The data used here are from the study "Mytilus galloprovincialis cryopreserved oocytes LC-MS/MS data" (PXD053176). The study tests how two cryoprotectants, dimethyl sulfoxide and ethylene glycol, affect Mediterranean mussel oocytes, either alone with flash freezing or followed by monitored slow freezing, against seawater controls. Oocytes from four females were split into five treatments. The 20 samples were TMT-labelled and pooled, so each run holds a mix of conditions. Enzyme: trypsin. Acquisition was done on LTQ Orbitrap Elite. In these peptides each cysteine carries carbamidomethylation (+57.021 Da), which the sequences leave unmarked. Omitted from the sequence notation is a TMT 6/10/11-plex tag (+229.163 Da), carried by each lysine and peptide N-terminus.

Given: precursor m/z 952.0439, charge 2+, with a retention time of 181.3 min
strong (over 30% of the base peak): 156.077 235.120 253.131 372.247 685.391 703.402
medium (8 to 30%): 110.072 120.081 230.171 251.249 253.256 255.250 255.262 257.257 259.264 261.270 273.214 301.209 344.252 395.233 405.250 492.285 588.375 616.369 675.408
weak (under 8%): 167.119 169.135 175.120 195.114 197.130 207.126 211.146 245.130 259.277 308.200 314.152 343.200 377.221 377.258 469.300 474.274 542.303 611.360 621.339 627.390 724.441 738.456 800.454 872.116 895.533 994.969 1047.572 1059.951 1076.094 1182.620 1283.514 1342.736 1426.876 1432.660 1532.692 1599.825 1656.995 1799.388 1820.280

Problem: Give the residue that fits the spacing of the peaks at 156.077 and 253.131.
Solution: For a gap of 97.054, the match is proline (P), with residue mass 97.053.

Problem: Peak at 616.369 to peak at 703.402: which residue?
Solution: The gap amounts to 87.033; the matching residue is serine (S) at residue mass 87.032.

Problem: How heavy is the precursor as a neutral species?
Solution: In daltons, 1902.073, from (m/z − 1.00728) × 2.

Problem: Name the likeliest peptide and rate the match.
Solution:
#1 AAPFSPPPISFIPVPH (99%)

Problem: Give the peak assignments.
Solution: 110.072 is H immonium, 120.081 is F immonium, 156.077 is y1, 167.119 is internal PP-28, 169.135 is internal PV-28, 195.114 is internal PP, 197.130 is internal PV, 211.146 is internal PI, 230.171 is intact tag, 235.120 is y2-18, 245.130 is internal PF, 253.131 is y2, 273.214 is a1, 301.209 is b1, 308.200 is internal PPI, 344.252 is a2, 372.247 is b2, 395.233 is internal PPIS, 405.250 is internal PPPI, 469.300 is b3, 492.285 is internal PPPIS, 542.303 is internal PPISF, 588.375 is a4, 616.369 is b4, 675.408 is a5, 685.391 is b5-18, 703.402 is b5, 800.454 is b6

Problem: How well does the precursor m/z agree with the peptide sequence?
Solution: That is an error of +6.6 ppm, since the calculated m/z is 952.0376.

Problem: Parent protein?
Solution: ZP domain-containing protein (MGAL_10B063620, A0A8B6BRI8), residues 382 to 397.

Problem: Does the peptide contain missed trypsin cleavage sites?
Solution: None.